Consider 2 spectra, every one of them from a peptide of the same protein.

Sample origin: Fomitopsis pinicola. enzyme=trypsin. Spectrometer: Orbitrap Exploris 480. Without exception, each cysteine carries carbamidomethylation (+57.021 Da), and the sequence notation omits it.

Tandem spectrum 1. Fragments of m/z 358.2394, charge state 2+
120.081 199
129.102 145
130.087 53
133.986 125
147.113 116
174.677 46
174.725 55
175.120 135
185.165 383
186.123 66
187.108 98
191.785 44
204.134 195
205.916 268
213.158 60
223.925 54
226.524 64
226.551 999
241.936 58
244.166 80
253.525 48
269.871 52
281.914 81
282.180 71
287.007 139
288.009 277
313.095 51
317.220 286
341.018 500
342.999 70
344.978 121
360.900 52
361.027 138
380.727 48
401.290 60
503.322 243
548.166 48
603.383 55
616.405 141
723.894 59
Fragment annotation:
  129.10 y1-H2O
  130.09 y1-NH3
  147.11 y1
  185.17 a2
  186.12 y2-H2O
  187.11 y2-NH3
  204.13 y2
  213.16 b2
  282.18 b3-H2O
  317.22 y3
  503.32 y5
  616.41 y6
Best match: VLSVLGK, almost certain, 99%

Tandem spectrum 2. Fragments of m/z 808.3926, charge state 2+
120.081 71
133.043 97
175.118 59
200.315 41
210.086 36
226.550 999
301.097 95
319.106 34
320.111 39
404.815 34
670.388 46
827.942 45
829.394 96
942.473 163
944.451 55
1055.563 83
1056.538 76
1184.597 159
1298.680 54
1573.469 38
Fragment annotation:
  120.08 Imm-F
  133.04 Imm-C(cam)
  175.12 y1
  301.10 b3-H2O
  319.11 b3
  829.39 y6
  942.47 y7
  1055.56 y8
  1184.60 y9
Best match: ASCLEILNYFTER, almost certain, 99%

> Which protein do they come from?
Uncharacterized protein (FOMPIDRAFT_141689, S8FA39, Fomitopsis schrenkii).

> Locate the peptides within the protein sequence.
ASCLEILNYFTER (738-750), VLSVLGK (901-907).

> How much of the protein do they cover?
Sequence coverage: 20/912 residues, 2%.